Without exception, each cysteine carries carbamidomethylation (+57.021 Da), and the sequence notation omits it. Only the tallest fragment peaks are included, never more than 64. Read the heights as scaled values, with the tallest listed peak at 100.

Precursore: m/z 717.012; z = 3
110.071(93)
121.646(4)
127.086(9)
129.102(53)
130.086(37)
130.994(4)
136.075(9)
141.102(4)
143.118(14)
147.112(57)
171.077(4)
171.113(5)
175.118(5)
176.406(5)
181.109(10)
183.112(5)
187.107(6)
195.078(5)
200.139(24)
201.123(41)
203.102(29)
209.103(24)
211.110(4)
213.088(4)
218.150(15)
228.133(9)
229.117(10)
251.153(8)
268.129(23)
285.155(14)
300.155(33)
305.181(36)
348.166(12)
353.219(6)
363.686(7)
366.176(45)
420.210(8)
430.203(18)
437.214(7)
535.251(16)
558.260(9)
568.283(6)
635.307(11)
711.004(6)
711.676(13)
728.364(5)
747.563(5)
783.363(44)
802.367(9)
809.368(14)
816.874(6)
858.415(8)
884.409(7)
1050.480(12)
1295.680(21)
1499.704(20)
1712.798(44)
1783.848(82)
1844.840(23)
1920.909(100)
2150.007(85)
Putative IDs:
1. DLHACQEHRPALAMVDSAK (secure, 99%)
Bond coverage: 9 of 18
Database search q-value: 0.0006
Measured neutral mass: 2148.014 Da
Fragment ions:
- y17, 1920.909
- imm H, 110.071
- y16, 1783.848
- y1, 147.112
- y1-H2O, 129.102
- b3, 366.176
- y15, 1712.798
- a2, 201.123
- y1-NH3, 130.086
- y3, 305.181
- int HA, 209.103
- y2-H2O, 200.139
- b16, 1844.840
- y12, 1295.680
- b13, 1499.704
- y2, 218.150
- b3-H2O, 348.166
- b2, 229.117
- int HA-CO, 181.109
- y4, 420.210
- b4, 437.214
- int PALA, 353.219
- precursor-H2O+++, 711.004
- b2-H2O, 211.110

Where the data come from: The enzyme used for digestion was trypsin. Acquired on Q Exactive. Fragment peaks have been charge-reduced to 1+ wherever their charge could be determined.